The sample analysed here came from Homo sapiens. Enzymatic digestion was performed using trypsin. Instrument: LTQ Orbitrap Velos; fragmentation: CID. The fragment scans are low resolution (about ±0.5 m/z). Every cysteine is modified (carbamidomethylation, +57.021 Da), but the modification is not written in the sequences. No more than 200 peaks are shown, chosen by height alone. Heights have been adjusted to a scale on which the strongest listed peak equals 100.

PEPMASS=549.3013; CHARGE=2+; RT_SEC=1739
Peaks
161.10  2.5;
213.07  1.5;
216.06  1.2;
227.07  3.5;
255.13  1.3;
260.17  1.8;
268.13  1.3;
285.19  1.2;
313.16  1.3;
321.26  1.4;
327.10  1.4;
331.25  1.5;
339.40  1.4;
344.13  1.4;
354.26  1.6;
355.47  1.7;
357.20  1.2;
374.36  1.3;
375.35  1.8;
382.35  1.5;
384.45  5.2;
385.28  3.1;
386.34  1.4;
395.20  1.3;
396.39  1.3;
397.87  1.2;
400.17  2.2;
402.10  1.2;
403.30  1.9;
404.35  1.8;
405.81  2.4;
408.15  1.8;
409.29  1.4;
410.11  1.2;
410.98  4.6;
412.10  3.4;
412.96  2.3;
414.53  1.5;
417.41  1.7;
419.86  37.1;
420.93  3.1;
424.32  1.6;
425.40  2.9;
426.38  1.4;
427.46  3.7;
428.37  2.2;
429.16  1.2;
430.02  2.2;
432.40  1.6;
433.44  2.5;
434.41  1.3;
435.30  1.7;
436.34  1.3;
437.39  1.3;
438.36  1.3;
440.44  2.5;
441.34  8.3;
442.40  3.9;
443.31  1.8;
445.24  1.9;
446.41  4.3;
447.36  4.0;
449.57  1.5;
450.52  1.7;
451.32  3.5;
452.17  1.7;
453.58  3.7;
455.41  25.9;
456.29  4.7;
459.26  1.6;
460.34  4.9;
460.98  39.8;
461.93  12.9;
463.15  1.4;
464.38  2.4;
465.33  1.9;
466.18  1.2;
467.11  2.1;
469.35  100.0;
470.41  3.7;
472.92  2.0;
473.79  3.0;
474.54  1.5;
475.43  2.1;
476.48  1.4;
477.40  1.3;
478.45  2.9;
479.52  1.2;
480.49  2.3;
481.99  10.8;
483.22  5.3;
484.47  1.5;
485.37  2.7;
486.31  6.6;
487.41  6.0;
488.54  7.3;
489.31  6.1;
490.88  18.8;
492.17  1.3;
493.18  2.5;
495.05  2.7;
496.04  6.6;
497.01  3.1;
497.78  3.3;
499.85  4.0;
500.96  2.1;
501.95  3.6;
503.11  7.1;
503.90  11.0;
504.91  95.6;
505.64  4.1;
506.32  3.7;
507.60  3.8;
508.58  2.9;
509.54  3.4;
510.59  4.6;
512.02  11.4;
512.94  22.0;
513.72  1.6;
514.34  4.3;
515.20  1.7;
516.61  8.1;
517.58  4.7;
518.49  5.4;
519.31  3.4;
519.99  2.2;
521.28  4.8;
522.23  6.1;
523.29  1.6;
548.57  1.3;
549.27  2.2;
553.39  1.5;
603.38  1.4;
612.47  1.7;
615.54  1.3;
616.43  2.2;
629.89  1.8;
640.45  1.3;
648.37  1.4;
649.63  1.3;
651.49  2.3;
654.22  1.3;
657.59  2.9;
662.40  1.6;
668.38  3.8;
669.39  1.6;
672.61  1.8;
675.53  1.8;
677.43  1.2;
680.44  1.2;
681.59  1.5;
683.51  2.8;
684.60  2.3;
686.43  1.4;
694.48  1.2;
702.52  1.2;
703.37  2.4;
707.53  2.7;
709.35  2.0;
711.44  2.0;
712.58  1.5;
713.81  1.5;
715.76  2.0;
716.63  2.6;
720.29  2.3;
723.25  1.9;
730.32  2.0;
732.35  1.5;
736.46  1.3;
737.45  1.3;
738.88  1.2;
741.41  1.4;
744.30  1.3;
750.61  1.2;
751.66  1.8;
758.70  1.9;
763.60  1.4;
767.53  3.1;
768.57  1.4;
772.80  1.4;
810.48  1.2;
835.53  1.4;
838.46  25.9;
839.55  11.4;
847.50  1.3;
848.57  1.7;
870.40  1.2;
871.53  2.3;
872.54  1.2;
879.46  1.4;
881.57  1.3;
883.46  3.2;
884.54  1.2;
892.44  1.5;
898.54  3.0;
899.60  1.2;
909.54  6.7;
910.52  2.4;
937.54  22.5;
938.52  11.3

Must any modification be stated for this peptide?
No reportable modification.

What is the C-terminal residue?
A, alanine.

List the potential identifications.
PEVRPTSAVAA (0.99)

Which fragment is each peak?
161.10 → y2
227.07 → b2
419.86 → b8++
464.38 → b4-H2O
469.35 → b9++
504.91 → b10++
616.43 → y7
767.53 → b7
768.57 → b7 iso1
838.46 → b8
839.55 → b8 iso1
871.53 → y9
872.54 → y9 iso1
937.54 → b9
938.52 → b9 iso1

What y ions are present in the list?
y2, y7 and y9.

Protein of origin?
Apolipoprotein C-III (APOC3, P02656), residues 89 to 99.

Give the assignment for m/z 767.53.
m/z 767.53 corresponds to b7, i.e. the first 7 residues (PEVRPTS), charge 1+.